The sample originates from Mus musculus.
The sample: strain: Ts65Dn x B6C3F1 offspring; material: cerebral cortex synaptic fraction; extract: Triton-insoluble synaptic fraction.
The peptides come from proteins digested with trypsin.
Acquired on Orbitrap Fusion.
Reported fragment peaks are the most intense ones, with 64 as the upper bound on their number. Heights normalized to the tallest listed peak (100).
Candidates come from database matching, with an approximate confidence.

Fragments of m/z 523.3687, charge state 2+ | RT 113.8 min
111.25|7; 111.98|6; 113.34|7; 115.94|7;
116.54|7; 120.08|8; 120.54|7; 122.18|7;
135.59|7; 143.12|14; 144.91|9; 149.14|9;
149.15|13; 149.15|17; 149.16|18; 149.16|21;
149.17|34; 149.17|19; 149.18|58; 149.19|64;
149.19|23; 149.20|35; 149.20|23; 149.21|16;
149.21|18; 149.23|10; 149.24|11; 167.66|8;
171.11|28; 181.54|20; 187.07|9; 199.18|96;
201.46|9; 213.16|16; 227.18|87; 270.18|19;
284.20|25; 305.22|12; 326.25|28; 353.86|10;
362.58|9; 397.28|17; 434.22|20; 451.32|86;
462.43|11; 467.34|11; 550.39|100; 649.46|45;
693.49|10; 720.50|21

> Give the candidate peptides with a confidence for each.
1. ILVAVVK(+304.21), 95%

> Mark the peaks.
451.32 y1
550.39 y2
649.46 y3
720.50 y4
227.18 b2
326.25 b3
397.28 b4
199.18 a2
143.12 internal VA-CO
171.11 internal VA
213.16 internal LV
270.18 internal VAV
284.20 internal LVA
305.22 tag ion

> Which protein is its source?
26S proteasome non-ATPase regulatory subunit 12 (Psmd12, Q9D8W5), residues 66 to 72 (shared; other genes: 1).

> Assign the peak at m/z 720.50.
That peak, m/z 720.50, is y4: the last 4 residues (AVVK), charge 1+.

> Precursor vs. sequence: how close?
The m/z should be 523.3689 in theory, so the error is -0.3 ppm.

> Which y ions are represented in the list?
y1, y2, y3 and y4.